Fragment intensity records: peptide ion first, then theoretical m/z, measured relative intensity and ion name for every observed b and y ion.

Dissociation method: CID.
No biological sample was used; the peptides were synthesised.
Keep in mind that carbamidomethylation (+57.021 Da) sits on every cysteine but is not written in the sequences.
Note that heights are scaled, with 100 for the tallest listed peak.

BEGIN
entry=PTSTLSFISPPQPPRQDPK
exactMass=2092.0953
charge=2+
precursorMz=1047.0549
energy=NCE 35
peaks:
'500.271','12' b5
'587.304','12' b6
'680.373','6' y12^2
'734.372','12' b7
'803.933','12' b15^2
'837.458','75' y7
'847.456','31' b8
'867.962','6' b16^2
'934.488','56' b9
'965.516','12' y8
'1031.541','12' b10
'1062.569','12' y9
'1159.622','100' y10
'1246.654','50' y11
'1256.652','50' b12
'1359.738','19' y12
'1849.944','81' b17
END

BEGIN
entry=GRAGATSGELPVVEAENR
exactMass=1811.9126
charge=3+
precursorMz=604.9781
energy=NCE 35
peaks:
'289.162','5' y2
'359.180','3' y6^2
'394.188','4' b9^2
'418.204','12' y3
'450.730','52' b10^2
'457.241','100' y8^2
'489.242','17' y4
'499.257','13' b11^2
'513.783','8' y9^2
'514.273','4' b6
'548.791','26' b12^2
'578.304','2' y10^2
'598.325','13' b13^2
'618.284','21' y5
'650.331','2' y12^2
'662.846','32' b14^2
'698.365','25' b15^2
'700.854','2' y13^2
'717.353','18' y6
'762.886','15' b16^2
'764.884','3' y15^2
'787.369','14' b9
'800.402','3' y16^2
'816.421','6' y7
'819.908','5' b17^2
'900.453','51' b10
'913.474','52' y8
'1026.558','1' y9
'1096.575','3' b12
END

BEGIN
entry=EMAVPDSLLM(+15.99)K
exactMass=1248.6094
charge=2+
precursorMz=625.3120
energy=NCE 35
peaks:
'261.090','2' b2
'332.127','6' b3
'410.218','6' y7^2
'431.196','13' b4
'607.348','3' y5
'819.428','100' y7
'918.496','4' y8
'989.534','6' y9
END

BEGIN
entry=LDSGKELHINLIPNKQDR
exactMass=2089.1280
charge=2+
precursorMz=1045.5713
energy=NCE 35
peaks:
'418.204','2' y3
'546.299','2' y4
'630.309','4' b6
'660.342','1' y5
'730.920','2' y12^2
'743.393','6' b7
'757.395','94' y6
'795.442','2' y13^2
'859.489','2' y14^2
'870.479','20' y7
'880.452','12' b8
'888.000','3' y15^2
'931.516','100' y16^2
'958.515','1' b17^2
'983.563','9' y8
'989.029','1' y17^2
'993.536','22' b9
'1097.606','37' y9
'1107.579','6' b10
'1210.690','23' y10
'1220.663','15' b11
'1333.747','57' b12
'1347.749','28' y11
'1460.833','13' y12
'1544.843','1' b14
'1589.876','5' y13
'1672.938','2' b15
'1916.024','12' b17
END

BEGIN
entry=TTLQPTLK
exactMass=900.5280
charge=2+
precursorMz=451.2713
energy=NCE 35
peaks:
'147.113','4' y1
'203.103','30' b2
'316.187','4' b3
'350.224','17' y6^2
'444.245','15' b4
'458.297','30' y4
'586.356','30' y5
'699.440','100' y6
'755.430','4' b7
'800.488','2' y7
END

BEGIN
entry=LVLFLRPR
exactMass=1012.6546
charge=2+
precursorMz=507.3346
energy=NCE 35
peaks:
'175.119','11' y1
'213.160','38' b2
'271.182','3' y4^2
'272.172','32' y2
'326.244','17' b3
'344.716','17' y5^2
'401.258','100' y6^2
'428.273','18' y3
'450.793','33' y7^2
'473.312','8' b4
'541.357','31' y4
'586.396','3' b5
'688.425','42' y5
'742.497','32' b6
'801.509','46' y6
'839.550','11' b7
'900.578','2' y7
END

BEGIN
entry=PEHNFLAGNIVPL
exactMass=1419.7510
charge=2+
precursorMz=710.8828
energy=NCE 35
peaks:
'229.155','27' y2
'328.223','8' y3
'441.307','1' y4
'490.733','5' b9^2
'547.275','17' b10^2
'596.809','14' b11^2
'597.835','9' y11^2
'612.372','3' y6
'625.273','4' b5
'645.336','5' b12^2
'683.409','7' y7
'738.357','7' b6
'796.493','1' y8
'809.394','7' b7
'866.416','2' b8
'980.458','3' b9
'1093.542','20' b10
'1192.611','100' b11
END

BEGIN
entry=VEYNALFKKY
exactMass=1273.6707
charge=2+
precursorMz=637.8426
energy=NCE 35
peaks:
'182.081','1' y1
'229.118','16' b2
'310.176','24' y2
'385.234','2' y6^2
'392.182','6' b3
'438.271','16' y3
'442.255','5' y7^2
'483.258','1' b8^2
'506.225','7' b4
'523.787','100' y8^2
'547.306','19' b9^2
'577.262','10' b5
'585.340','23' y4
'588.308','29' y9^2
'690.346','8' b6
'698.424','17' y5
'769.461','14' y6
'837.414','9' b7
'883.504','19' y7
'965.509','6' b8
'1046.567','35' y8
'1093.604','6' b9
'1175.609','2' y9
END